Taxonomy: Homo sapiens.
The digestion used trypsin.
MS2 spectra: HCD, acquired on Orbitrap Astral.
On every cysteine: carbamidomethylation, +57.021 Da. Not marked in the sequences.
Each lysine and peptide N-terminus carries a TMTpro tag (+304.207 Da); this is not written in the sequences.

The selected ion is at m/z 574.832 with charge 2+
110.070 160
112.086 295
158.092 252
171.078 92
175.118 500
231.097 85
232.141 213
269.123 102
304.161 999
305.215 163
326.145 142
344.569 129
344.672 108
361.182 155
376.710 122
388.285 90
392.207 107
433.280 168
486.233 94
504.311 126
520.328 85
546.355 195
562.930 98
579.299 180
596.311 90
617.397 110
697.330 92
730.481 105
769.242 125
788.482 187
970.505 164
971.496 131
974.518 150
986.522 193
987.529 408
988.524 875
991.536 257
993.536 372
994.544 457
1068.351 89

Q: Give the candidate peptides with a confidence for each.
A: QLLEEGR (98%)

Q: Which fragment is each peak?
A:
| m/z | ion |
|---|---|
| 112.086 | R-NH3 immonium |
| 158.092 | y1-NH3 |
| 175.118 | y1 |
| 232.141 | y2 |
| 305.215 | cleaved tag |
| 361.182 | y3 |
| 546.355 | b2 |
| 788.482 | b4 |

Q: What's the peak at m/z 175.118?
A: The signal at m/z 175.118 is annotated y1: the last residue (R), charge 1+.